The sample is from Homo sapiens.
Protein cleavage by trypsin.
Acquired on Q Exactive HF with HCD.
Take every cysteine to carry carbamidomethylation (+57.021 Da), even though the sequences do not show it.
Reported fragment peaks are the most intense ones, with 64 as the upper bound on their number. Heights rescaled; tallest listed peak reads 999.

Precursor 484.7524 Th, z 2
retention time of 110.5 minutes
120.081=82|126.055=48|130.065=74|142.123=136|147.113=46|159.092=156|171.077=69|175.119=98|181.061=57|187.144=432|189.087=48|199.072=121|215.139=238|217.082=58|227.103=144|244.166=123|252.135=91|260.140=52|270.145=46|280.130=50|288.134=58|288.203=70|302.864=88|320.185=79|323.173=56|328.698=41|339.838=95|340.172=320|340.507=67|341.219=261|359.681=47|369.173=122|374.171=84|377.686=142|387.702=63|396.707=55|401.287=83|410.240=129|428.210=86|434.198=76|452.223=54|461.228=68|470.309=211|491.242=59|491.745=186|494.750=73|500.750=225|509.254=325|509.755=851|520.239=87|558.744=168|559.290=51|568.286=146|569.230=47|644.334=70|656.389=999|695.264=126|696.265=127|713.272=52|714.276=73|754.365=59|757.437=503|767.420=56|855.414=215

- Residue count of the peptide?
  7 residues in total.

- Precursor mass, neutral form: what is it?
  Multiplying (m/z − 1.00728) by 2 gives a neutral mass of 967.490 Da.

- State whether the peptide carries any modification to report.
  Yes, as follows: phosphorylation on S4.

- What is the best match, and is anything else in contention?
  ITWS[+79.9663]IIR
Confidence: confident
Could also be: none

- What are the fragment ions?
  656.39 is y5-98, 757.44 is y6-98, 187.14 is a2, 215.14 is b2, 855.41 is y6, 470.31 is y4-98, 159.09 is imm. W, 568.29 is y4, 377.69 is y5^2, 369.17 is y5-17^2, 175.12 is y1, 428.21 is y6^2, 401.29 is y3, 288.20 is y2, 754.37 is y5, 328.70 is y5-98^2

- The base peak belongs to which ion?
  The annotation at m/z 656.389 is y5-98, which stands for the last 5 residues (WSIIR), charge 1+ after loss of phosphoric acid.

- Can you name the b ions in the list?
  b2.

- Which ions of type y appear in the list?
  y1, y2, y3, y4, y5 and y6.

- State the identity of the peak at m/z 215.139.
  Assignment for m/z 215.139: b2, i.e. the first 2 residues (IT), charge 1+.